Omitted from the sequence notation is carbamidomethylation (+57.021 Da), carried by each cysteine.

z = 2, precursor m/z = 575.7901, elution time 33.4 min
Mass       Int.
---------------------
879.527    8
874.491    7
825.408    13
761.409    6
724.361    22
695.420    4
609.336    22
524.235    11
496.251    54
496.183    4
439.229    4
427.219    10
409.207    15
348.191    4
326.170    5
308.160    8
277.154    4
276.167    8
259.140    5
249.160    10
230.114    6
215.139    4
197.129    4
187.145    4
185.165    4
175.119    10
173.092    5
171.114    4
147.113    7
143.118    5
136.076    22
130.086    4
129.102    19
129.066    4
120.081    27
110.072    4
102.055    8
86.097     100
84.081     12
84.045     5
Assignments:
- 175.119: y1 +R
- 276.167: y2 +T
- 439.229: y3 +Y
- 496.251: y4 +G
- 609.336: y5 +I
- 724.361: y6 +D
- 825.408: y7 +T
- 326.170: b3 +[Gln->pyro-Glu]-QTL
- 427.219: b4 +T
- 259.140: y2-NH3
- 308.160: b3-H2O
- 409.207: b4-H2O
- 524.235: b5-H2O
- 84.045: a1
- 143.118: IG-CO internal
- 171.114: IG internal
- 187.145: TL-CO internal
- 197.129: TL-H2O internal
- 215.139: TL internal
- 86.097: immonium L/I
- 136.076: immonium Y
Ranking:
- [Gln->pyro-Glu]-QTLTDIGYTR	very high
Modified residues: cyclisation to pyroglutamate on the N-terminus
Calculated mass: 1149.5666 Da
Explained intensity: 70%
Cleavages seen: 7 of 9
Observed mass: 1149.566 Da

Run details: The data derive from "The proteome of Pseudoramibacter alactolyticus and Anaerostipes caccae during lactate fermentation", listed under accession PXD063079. The study's record names Anaerostipes caccae and Pseudoramibacter alactolyticus. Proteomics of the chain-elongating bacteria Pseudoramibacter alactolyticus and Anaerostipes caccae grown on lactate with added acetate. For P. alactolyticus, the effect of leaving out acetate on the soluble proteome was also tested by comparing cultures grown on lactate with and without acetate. The protein sample was treated with trypsin for digestion. Tandem mass spectra were obtained on Q Exactive by means of HCD fragmentation.